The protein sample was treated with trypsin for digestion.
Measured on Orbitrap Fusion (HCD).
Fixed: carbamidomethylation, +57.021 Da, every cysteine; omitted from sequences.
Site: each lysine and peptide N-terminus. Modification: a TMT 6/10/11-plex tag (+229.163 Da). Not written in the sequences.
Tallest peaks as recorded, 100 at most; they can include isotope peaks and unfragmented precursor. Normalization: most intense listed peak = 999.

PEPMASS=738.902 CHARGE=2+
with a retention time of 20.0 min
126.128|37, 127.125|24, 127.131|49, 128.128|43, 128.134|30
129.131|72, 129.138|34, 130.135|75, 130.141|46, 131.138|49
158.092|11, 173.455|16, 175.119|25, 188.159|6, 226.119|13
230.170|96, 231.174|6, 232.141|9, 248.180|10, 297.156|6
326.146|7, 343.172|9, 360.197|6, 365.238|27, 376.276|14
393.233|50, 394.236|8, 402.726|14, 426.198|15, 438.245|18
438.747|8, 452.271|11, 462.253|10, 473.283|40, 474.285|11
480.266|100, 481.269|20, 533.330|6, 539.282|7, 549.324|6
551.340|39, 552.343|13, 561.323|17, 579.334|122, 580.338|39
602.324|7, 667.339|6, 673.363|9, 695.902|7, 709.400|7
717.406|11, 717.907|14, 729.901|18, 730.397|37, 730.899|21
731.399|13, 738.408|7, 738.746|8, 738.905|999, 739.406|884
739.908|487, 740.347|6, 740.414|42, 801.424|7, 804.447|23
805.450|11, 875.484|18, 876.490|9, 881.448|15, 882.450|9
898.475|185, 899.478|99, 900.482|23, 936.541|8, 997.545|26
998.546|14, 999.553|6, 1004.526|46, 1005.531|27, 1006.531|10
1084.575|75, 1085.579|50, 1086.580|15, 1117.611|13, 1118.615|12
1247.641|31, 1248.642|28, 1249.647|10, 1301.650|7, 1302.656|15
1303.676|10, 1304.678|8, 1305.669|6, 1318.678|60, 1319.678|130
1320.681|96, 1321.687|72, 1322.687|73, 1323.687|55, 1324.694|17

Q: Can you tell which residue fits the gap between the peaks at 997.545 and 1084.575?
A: The interval measures 87.030 and matches serine (S), residue mass 87.032.

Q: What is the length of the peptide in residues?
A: 11 residues.

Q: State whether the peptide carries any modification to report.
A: No, none.

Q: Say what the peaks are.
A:
175.119,y1
232.141,y2
360.197,y3
473.283,y4
602.324,y5
673.363,y6
801.424,y7
898.475,y8
997.545,y9
1084.575,y10
393.233,b1
480.266,b2
579.334,b3
804.447,b5
875.484,b6
1004.526,b7
1117.611,b8
158.092,y1-NH3
343.172,y3-NH3
881.448,y8-NH3
462.253,b2-H2O
561.323,b3-H2O
365.238,a1
452.271,a2
551.340,a3
729.901,prec-H2O++
730.397,prec-NH3++
738.905,prec++
226.119,internal PQ
297.156,internal PQA
426.198,internal PQAE
539.282,internal PQAEL
667.339,internal PQAELQ
230.170,cleaved tag
126.128,tag reporter
127.125,tag reporter
127.131,tag reporter
128.128,tag reporter
128.134,tag reporter
129.131,tag reporter
129.138,tag reporter
130.135,tag reporter
130.141,tag reporter
131.138,tag reporter
231.174,cleaved tag isotope
394.236,b1 isotope
474.285,y4 isotope
481.269,b2 isotope
552.343,a3 isotope
580.338,b3 isotope
730.899,prec-NH3++ isotope
731.399,prec-NH3++ 2nd isotope
739.406,prec++ isotope
739.908,prec++ 2nd isotope
740.414,prec++ 3rd isotope
805.450,b5 isotope
876.490,b6 isotope
882.450,y8-NH3 isotope
899.478,y8 isotope
900.482,y8 2nd isotope
998.546,y9 isotope
999.553,y9 2nd isotope
1005.531,b7 isotope
1006.531,b7 2nd isotope
1085.579,y10 isotope
1086.580,y10 2nd isotope
1118.615,b8 isotope

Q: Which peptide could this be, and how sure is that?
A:
  YSVPQAELQGR	99%

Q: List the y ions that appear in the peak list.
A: y1, y2, y3, y4, y5, y6, y7, y8, y9 and y10.

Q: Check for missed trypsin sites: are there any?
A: It has none.

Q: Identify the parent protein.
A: Synaptotagmin-like protein 1 (SYTL1, Q8IYJ3), residues 336 to 346.

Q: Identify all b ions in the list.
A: b1, b2, b3, b5, b6, b7 and b8.